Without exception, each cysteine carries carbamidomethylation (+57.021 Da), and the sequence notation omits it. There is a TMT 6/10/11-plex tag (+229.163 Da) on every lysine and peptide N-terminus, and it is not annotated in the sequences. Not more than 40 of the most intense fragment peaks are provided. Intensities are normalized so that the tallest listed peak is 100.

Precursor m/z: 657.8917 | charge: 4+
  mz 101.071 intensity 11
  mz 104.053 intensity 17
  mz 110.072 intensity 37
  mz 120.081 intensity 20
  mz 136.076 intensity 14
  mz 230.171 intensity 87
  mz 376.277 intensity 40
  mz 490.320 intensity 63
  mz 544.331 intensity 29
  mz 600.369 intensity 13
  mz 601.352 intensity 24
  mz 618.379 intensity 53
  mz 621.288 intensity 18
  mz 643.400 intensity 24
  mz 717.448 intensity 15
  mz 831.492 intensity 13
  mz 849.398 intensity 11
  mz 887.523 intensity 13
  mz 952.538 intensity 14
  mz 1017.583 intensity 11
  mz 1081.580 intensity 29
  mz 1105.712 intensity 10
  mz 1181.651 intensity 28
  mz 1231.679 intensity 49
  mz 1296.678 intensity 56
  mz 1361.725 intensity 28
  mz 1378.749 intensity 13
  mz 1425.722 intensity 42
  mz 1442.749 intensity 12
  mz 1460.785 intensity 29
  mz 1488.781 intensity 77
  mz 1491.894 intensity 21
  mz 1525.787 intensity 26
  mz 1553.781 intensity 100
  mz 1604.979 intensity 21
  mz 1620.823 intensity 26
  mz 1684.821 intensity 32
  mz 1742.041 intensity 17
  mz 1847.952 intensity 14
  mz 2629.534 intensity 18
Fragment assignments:
1105.712 y5
1491.894 y9
1604.979 y10
1742.041 y11
544.331 b3
643.400 b4
887.523 b6
110.072 imm H
120.081 imm F
230.171 tag ion
Potential peptides:
1. TVNVPFHLALSDKKSER [0.90]
PTMs: only the fixed ones
Chemical formula: C110[13C]12H201N28[15N]3O32
Calculated mass: 2627.5368 Da
Share of listed intensity explained: 24%
Protein match: Rab3 GTPase-activating protein non-catalytic subunit (RAB3GAP2, Q9H2M9)
Protein positions: 534-550
Organism: Homo sapiens
Precursor neutral mass: 2627.538 Da
Order taken from the database: T1-N3, P5-F6, A9-D12, K13-R17

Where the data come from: The material is from Homo sapiens. Human iPSC-derived alveolar epithelial type 2 cells (iAEC2s) engineered with a doxycycline-inducible oncogenic KRAS G12D cassette were used to model the earliest events of lung adenocarcinoma initiation. Dox-exposed and vehicle-exposed cells were compared by TMT-labelled deep proteomics and phosphoproteomics; all eight samples were pooled in one TMT set, so every run holds both conditions. Sample conditions: strain: iPSC line with NKX2-1 GFP and SFTPC tdTomato reporters; material: iPSC-derived alveolar epithelial type 2 cells; genotype: doxycycline-inducible KRAS G12D in AAVS1; extract: whole proteome; tmt mix: doxycycline vs vehicle. The proteins underwent trypsin digestion. The peptides were measured on Q Exactive HF-X. Charge deconvolution was applied to those fragments whose charge was readable.